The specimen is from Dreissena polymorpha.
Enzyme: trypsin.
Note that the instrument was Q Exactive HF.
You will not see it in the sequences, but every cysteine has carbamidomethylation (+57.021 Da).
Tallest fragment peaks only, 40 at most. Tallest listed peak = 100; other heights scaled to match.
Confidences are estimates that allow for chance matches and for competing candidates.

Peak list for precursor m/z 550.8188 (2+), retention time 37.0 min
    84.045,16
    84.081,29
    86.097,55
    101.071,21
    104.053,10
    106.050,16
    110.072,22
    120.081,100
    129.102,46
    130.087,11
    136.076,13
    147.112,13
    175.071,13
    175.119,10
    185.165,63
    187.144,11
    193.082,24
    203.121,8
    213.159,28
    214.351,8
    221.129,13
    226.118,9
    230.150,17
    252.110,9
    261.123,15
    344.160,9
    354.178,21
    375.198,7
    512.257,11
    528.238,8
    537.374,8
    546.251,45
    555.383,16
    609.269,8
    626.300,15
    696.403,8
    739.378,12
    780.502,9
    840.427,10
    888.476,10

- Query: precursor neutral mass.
  From (m/z − 1.00728) × 2 we get 1099.623 Da.

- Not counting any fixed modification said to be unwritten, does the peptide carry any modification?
  No, nothing to report.

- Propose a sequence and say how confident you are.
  {"VLTKIPGAQSS": 0.99}

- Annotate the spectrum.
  {"185.165": "a2+", "86.097": "immonium L/I", "546.251": "y6+", "84.081": "immonium K-NH3", "213.159": "b2+", "193.082": "y2+", "354.178": "int(PGAQ)", "101.071": "immonium Q", "84.045": "immonium Q-NH3", "555.383": "b5+", "106.050": "y1+", "175.071": "y2-H2O+", "888.476": "y9+", "780.502": "b8+", "226.118": "int(PGA)", "537.374": "b5-H2O+", "528.238": "y6-H2O+"}

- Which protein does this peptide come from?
  Band 7 domain-containing protein (DPMN_008457, A0A9D4RZP2), residues 415 to 425.

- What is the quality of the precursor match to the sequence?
  Referenced to the computed m/z of 550.8191, the error is -0.6 ppm.

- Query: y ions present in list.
  y1, y2, y6 and y9.